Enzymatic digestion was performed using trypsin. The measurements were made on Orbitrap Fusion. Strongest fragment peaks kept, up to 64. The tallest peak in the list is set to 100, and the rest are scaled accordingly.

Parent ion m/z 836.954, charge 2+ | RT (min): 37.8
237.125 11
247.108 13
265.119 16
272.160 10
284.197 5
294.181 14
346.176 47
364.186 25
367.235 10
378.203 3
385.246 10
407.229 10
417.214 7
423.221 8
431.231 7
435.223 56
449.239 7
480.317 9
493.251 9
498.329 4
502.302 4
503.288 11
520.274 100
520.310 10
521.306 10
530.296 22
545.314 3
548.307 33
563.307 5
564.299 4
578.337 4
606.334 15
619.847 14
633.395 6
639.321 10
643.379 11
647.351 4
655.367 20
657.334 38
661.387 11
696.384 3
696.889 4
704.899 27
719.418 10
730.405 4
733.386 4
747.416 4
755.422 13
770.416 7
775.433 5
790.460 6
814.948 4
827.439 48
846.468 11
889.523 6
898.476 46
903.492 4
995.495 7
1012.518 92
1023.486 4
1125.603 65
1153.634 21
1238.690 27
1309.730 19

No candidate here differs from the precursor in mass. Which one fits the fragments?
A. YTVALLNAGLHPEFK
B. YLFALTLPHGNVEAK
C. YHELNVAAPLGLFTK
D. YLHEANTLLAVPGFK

Best fit: A

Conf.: 99%
What each peak is: {"237.125": "a2", "247.108": "b2-H2O", "265.119": "b2", "272.160": "int(TVA)", "284.197": "int(VAL)", "294.181": "y2", "346.176": "b3-H2O", "364.186": "b3", "385.246": "int(TVAL)", "407.229": "a4", "417.214": "b4-H2O", "423.221": "y3", "435.223": "b4", "520.274": "y4", "520.310": "a5", "530.296": "b5-H2O", "548.307": "b5", "563.307": "y10++", "619.847": "y11++", "633.395": "a6", "639.321": "y5-H2O", "643.379": "b6-H2O", "655.367": "y12++", "657.334": "y5", "661.387": "b6", "696.384": "y13-NH3++", "696.889": "y13-NH3++ isotope", "704.899": "y13++", "755.422": "y14++", "770.416": "y6", "775.433": "b7", "827.439": "y7", "846.468": "b8", "898.476": "y8", "903.492": "b9", "995.495": "y9-NH3", "1012.518": "y9", "1125.603": "y10", "1153.634": "b11", "1238.690": "y11", "1309.730": "y12"}